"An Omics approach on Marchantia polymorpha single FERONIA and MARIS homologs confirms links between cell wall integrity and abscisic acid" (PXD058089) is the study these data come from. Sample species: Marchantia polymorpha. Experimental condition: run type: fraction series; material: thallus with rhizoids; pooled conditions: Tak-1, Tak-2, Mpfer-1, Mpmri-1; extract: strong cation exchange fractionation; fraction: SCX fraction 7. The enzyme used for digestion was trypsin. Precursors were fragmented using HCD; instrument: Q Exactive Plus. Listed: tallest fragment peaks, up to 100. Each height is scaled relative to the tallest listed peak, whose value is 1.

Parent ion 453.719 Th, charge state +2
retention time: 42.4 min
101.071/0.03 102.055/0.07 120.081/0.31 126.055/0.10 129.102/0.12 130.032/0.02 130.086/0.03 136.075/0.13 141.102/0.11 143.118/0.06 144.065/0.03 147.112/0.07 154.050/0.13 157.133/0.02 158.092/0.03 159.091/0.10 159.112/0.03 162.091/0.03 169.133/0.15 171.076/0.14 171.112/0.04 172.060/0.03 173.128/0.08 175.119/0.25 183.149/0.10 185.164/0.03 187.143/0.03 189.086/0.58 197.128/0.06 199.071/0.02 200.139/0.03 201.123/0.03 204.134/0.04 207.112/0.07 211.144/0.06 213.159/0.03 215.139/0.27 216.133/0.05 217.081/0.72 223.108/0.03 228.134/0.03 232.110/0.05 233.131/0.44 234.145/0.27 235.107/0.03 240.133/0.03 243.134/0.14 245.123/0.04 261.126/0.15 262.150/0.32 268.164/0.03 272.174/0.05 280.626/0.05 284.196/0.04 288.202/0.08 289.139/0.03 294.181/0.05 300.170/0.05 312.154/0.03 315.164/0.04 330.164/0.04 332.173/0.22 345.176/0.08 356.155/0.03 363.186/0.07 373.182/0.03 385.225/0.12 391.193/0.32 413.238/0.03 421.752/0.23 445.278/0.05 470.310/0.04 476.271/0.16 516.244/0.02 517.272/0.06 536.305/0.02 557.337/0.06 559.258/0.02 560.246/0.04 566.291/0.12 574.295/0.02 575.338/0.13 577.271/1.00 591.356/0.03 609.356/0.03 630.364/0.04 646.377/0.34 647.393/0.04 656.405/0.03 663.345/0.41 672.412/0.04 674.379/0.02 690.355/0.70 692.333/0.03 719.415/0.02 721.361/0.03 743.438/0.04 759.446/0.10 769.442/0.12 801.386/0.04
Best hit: SEIWESR (confidence 99%)
Backbone bonds with an ion: 5 of 6; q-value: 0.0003; Source protein: Uncharacterized protein (AXG93_903s1120, A0A176W0U5); Residues: 169-175; Protein's organism: Marchantia polymorpha
Labelled peaks: y1 = 175.12 | y2 = 262.15 | y3 = 391.19 | y4 = 577.27 | y4^2 = 289.14 | y5 = 690.36 | b2 = 217.08 | b3 = 330.16 | b4 = 516.24 | y1-17 = 158.09 | y2-17 = 245.12 | y3-18 = 373.18 | y4-18 = 559.26 | y4-17 = 560.25 | y4-17^2 = 280.63 | y6-18 = 801.39 | b2-18 = 199.07 | b3-18 = 312.15 | a2 = 189.09 | E immonium = 102.06 | W immonium = 159.09